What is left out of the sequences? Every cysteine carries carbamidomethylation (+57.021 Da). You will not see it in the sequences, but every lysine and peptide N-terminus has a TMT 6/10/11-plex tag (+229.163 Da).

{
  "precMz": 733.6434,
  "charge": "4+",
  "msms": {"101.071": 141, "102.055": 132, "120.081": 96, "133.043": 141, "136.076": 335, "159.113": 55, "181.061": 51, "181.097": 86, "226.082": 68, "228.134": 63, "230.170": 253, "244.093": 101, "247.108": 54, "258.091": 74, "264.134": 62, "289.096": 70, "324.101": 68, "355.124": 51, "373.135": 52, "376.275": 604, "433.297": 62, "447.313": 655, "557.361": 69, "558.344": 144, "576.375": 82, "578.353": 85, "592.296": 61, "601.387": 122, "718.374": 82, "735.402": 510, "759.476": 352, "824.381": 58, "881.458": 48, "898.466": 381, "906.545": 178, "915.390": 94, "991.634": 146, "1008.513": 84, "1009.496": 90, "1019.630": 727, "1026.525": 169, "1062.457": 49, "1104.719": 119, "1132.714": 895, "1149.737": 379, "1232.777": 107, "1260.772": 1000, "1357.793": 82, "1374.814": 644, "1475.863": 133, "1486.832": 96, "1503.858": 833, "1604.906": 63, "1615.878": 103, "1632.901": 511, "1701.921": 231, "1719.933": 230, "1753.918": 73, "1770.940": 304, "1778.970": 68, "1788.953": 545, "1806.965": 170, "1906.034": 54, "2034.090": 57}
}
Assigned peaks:
mz,ion
376.28,y_1
447.31,y_2
735.40,y_4
898.47,y_5
1026.53,y_6
759.48,b_3
906.55,b_4
1019.63,b_5
1132.71,b_6
1260.77,b_7
1374.81,b_8
1503.86,b_9
1632.90,b_10
1719.93,b_11
1806.97,b_12
1906.03,b_13
2034.09,b_14
557.36,y_3-H2O
558.34,y_3-NH3
718.37,y_4-NH3
1009.50,y_6-NH3
1357.79,b_8-NH3
1486.83,b_9-NH3
1615.88,b_10-NH3
1701.92,b_11-H2O
1788.95,b_12-H2O
991.63,a_5
1104.72,a_6
1232.78,a_7
1475.86,a_9
1604.91,a_10
1778.97,a_12
226.08,int NE-H2O
228.13,int VQ
244.09,int NE
289.10,int CQ
324.10,int YC
355.12,int NEE-H2O
373.14,int NEE
101.07,immonium Q
102.06,immonium E
120.08,immonium F
133.04,immonium C(cam)
136.08,immonium Y
230.17,intact tag
Interpretation: KGDFLLQNEESSVQYCQAK - secure, 99%
Mods: only the fixed ones | Molecular formula: C120[13C]12H210N29[15N]3O40S | Theoretical neutral mass: 2930.5416 Da | Mass error: +1.0 ppm | Intensity explained: 86% | Protein match: Guanylate-binding protein 6 (GBP6, Q6ZN66) | Location: 391-409 | Stretches of unproven order: K1-D3, C16-Q17

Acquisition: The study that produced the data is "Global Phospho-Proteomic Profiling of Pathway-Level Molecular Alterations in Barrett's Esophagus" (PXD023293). The sample was sourced from Homo sapiens. The proteins underwent trypsin digestion. Instrument = Q Exactive HF-X. Fragment m/z values are singly charged equivalents where a charge could be assigned, and as recorded otherwise.